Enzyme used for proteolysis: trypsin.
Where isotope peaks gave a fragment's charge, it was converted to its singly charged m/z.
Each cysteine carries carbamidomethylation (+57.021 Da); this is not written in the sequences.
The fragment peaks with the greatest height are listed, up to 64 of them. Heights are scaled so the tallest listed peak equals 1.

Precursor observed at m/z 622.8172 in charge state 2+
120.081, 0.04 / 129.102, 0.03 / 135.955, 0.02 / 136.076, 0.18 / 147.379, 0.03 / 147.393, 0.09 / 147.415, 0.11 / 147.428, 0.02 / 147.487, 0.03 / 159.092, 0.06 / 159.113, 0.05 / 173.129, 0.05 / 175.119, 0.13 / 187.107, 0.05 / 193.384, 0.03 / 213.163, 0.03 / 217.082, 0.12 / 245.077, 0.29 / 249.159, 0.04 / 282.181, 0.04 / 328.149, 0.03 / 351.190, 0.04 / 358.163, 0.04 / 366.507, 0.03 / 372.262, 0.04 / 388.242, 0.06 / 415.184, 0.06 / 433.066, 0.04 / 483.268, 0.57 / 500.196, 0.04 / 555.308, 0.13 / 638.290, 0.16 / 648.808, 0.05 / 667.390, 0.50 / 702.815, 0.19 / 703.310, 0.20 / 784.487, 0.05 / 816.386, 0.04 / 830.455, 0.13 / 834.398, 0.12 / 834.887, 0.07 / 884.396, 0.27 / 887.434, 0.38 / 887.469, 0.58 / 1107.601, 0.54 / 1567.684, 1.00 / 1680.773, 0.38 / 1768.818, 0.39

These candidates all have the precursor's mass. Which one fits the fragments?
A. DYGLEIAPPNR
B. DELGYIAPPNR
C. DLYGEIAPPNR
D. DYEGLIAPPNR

Option B: DELGYIAPPNR.

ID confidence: 0.99
Ions assigned:
imm Y 136.076
y1 175.119
a2 217.082
b2 245.077
internal IAP 282.181
b3 358.163
b4 415.184
y4 483.268
y6 667.390
y7 830.455
y8 887.469